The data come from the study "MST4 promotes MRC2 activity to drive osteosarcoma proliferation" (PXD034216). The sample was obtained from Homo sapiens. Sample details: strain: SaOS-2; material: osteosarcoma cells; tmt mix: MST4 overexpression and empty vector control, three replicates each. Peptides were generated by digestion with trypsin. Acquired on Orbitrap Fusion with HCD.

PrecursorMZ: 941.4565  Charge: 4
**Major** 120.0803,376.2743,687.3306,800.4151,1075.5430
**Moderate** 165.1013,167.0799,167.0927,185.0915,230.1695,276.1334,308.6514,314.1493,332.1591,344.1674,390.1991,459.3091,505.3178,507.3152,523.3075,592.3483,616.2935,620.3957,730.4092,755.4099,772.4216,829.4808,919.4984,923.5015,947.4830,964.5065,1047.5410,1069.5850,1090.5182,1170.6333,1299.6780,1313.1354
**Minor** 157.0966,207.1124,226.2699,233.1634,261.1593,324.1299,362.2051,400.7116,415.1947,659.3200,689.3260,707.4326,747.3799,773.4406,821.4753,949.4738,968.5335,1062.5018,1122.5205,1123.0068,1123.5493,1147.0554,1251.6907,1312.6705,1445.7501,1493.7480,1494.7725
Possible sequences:
1. (+229.16)-C(+57.02)PEALFQPC(+57.02)FLGMESC(+57.02)GIHETTFNSIMK(+229.16) (fairly confident, 90%)
Modified residues: a TMT 6/10/11-plex tag on the N-terminus, carbamidomethylation on C1, carbamidomethylation on C9, carbamidomethylation on C16 and a TMT 6/10/11-plex tag on K28
Formula: C159[13C]8H258N38[15N]2O48S5
Backbone bonds with an ion: 15 of 27
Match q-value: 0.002
Residues the ladder does not order: P2-E3, P8-H19
Peak annotations:
120.0803  Imm-F
230.1695  whole tag
233.1634  int. LF-CO
261.1593  int. LF
276.1334  int. FQ
362.2051  a1+
376.2743  y1+
390.1991  b1+
507.3152  y2+
616.2935  b3+
620.3957  y3+
687.3306  b4+
707.4326  y4+
772.4216  a5+
800.4151  b5+
821.4753  y5+
947.4830  b6+
968.5335  y6+
1047.5410  a7+
1069.5850  y7+
1075.5430  b7+
1170.6333  y8+
1299.6780  y9+